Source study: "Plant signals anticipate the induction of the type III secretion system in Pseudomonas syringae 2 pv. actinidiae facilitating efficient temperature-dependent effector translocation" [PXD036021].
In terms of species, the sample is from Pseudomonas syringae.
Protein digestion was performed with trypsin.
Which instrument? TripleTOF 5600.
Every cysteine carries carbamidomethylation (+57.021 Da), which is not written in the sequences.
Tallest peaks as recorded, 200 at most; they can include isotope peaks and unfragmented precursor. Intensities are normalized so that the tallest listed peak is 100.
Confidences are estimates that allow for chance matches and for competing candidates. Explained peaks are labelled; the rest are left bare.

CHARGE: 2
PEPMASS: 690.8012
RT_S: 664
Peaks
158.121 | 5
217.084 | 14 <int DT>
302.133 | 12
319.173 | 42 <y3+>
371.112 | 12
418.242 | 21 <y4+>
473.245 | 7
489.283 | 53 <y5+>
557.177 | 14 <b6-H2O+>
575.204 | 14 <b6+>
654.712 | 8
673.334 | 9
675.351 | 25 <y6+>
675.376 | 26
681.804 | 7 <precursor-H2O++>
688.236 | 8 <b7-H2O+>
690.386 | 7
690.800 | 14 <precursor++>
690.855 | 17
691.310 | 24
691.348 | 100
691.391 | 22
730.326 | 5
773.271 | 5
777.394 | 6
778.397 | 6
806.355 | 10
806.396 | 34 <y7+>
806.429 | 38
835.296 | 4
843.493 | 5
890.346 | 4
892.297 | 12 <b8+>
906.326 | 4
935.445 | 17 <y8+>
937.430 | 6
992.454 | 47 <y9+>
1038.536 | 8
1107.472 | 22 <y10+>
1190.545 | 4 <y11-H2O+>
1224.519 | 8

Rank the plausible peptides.
GDTDGEMWAVSGR, 99%